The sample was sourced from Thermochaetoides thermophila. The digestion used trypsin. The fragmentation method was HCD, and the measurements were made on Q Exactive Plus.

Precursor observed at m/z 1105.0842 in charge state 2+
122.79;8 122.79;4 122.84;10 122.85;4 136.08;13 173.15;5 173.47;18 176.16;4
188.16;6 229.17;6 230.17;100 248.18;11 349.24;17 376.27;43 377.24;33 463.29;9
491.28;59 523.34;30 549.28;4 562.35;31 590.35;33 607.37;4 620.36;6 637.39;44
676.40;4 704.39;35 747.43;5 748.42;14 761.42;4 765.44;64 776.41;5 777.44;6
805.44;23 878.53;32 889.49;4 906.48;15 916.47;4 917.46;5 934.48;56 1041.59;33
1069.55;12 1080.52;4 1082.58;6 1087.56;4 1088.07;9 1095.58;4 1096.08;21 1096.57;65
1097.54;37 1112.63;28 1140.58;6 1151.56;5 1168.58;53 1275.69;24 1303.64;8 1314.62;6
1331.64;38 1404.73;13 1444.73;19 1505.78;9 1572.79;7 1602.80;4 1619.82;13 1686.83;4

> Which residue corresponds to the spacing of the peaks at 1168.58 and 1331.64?
The residue matching the gap of 163.06 is tyrosine (Y), residue mass 163.06.

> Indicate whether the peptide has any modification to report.
Yes, report a TMT 6/10/11-plex tag on the N-terminus and a TMT 6/10/11-plex tag on K14.

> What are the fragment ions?
whole tag = 230.17 | prec-NH3++ = 1096.57 | y4 = 765.44 | b2 = 491.28 | b6 = 934.48 | b8 = 1168.58 | y3 = 637.39 | y1 = 376.27 | b9 = 1331.64 | b7 = 1097.54 | b4 = 704.39 | b1 = 377.24 | b3 = 590.35 | y6 = 1041.59 | y5 = 878.53 | a3 = 562.35 | y2 = 523.34 | y7 = 1112.63 | y8 = 1275.69 | b5 = 805.44 | prec-H2O++ = 1096.08 | b10 = 1444.73 | a1 = 349.24 | a6 = 906.48 | y4-NH3 = 748.42 | imm Y = 136.08 | y11 = 1619.82 | y9 = 1404.73 | a7 = 1069.55 | a2 = 463.29 | y10 = 1505.78 | a9 = 1303.64 | b11 = 1572.79 | a8 = 1140.58 | a5 = 777.44 | y3-NH3 = 620.36 | b9-NH3 = 1314.62 | b6-NH3 = 917.46 | b8-NH3 = 1151.56 | y4-H2O = 747.43 | b12 = 1686.83 | a4 = 676.40 | b7-NH3 = 1080.52 | b6-H2O = 916.47 | y11-NH3 = 1602.80

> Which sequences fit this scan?
[+229.1629]-FNVNTEYAYIQNFK[+229.1629]
Reliability: 99%

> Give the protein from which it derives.
Putative microtubule binding protein (CTHT_0022150, G0S410, Chaetomium thermophilum), residues 50 to 63.

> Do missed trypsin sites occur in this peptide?
There are none.

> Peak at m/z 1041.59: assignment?
m/z 1041.59 corresponds to y6, i.e. the last 6 residues (YIQNFK), charge 1+.

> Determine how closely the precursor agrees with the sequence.
The theoretical m/z is 1105.0883, which gives an error of -3.7 ppm.